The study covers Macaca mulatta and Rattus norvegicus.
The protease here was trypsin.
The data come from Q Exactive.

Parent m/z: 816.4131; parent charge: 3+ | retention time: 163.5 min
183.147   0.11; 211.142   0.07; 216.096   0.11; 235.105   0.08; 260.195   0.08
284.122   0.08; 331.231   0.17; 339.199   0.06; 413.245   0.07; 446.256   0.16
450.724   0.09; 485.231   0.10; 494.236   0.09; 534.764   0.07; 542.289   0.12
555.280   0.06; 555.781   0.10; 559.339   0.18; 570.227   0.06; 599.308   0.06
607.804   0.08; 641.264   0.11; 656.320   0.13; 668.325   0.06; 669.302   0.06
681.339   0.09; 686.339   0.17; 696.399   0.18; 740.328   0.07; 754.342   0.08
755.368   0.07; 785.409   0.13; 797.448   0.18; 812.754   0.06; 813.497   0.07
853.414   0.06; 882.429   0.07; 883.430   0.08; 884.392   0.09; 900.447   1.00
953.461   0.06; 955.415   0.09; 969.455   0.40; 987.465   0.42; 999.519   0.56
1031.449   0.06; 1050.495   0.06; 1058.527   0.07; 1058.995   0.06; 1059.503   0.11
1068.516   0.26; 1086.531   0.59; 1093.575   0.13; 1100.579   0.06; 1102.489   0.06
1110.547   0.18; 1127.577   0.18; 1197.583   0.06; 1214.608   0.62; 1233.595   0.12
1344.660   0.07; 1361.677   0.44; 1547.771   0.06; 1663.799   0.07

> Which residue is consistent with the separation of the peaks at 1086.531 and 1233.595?
The gap is 147.064, which matches phenylalanine (F), residue mass 147.068.

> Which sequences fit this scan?
KVNAEGSVDSVFSQVCTHLDALK
Conf.: 0.99

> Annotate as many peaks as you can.
b2-NH3 211.142, internal SQ 216.096, internal FS 235.105, y2 260.195, y3 331.231, b4 413.245, y4 446.256, b9^2+ 450.724, b10-H2O^2+ 485.231, b10^2+ 494.236, b11-H2O^2+ 534.764, b5 542.289, y10-H2O^2+ 555.280, y10-NH3^2+ 555.781, y5 559.339, b6 599.308, y11^2+ 607.804, b7-H2O 668.325, y12^2+ 681.339, b7 686.339, y6 696.399, b8 785.409, y7 797.448, b9-H2O 882.429, y8-NH3 883.430, y18^2+ 953.461, b10-H2O 969.455, b10 987.465, y9 999.519, b20^2+ 1058.995, b20^2+ iso1 1059.503, b11-H2O 1068.516, b11 1086.531, y10-NH3 1110.547, y10 1127.577, y11-NH3 1197.583, y11 1214.608, b12 1233.595, y12-NH3 1344.660, y12 1361.677, b15 1547.771

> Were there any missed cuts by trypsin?
Number missed: 1, directly after K1.

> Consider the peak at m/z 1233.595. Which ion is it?
m/z: 1233.595 | Ion: b12 | Description: the first 12 residues (KVNAEGSVDSVF), charge 1+

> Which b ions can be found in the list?
b4, b5, b6, b7, b8, b9, b10, b11, b12, b15 and b20.